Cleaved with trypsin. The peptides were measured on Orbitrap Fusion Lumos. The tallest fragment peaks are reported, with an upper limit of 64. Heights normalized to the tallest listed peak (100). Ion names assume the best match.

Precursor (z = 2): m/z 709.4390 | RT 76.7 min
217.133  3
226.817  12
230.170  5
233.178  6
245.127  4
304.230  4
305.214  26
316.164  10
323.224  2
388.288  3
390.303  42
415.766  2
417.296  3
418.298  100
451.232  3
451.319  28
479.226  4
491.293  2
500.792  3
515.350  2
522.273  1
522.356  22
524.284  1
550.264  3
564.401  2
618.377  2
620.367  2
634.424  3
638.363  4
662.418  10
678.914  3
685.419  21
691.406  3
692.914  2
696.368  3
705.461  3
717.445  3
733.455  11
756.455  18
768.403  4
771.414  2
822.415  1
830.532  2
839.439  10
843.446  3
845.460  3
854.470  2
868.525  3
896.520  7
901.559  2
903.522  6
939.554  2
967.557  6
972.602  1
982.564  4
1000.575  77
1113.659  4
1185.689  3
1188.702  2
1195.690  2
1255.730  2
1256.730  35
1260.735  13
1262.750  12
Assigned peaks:
y1 +K[TMTpro] 451.319
y2 +A 522.356
y3 +Y 685.419
y4 +A 756.455
y5 +F 903.522
y6 +P 1000.575
y6^2 500.792
b1 +[TMTpro]-L 418.298
b2 +P 515.350
b3 +F 662.418
b4 +A 733.455
b5 +Y 896.520
b6 +A 967.557
a1 390.303
a3 634.424
a4 705.461
a5 868.525
a6 939.554
PF-CO internal 217.133
PF internal 245.127
PFA internal 316.164
PFAY internal 479.226
PFAYA internal 550.264
tag ion 305.214
Proposed peptides:
1) [TMTpro]-LPFAYAK[TMTpro]: confident, 99%
Mods: a TMTpro tag on the N-terminus and a TMTpro tag on K7 | Elemental formula: C57[13C]14H110N10[15N]4O15 | Theoretical neutral mass: 1416.8626 Da | Bonds covered: 6 of 6 | Order taken from the database: none